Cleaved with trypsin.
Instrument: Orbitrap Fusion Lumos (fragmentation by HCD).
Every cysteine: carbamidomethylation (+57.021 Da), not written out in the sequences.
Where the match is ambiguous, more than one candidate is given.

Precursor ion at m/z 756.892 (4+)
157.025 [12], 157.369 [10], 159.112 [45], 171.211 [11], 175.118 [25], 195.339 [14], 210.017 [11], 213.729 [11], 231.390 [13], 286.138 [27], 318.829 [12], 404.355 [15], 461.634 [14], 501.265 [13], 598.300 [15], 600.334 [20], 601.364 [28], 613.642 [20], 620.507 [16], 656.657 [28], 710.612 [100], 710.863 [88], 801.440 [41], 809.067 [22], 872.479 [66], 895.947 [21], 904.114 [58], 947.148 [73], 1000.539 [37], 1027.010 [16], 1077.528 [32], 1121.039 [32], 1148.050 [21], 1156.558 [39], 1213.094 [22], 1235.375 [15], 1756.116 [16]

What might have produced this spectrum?
SVKGEVIASTFDRPPSDHTQAAELAIER
Certainty: 0.99

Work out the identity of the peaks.
a2+	159.112
y1+	175.118
internal GEV	286.138
b5+	501.265
b6+	600.334
y5+	601.364
y7+	801.440
y22+++	809.067
y8+	872.479
y16++	895.947
y25+++	904.114
y9+	1000.539
y18++	1027.010
y19++	1077.528
y20++	1121.039
b22++	1148.050
y21++	1156.558
y22++	1213.094

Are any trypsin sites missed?
No cut occurred after K3, so the count is 1.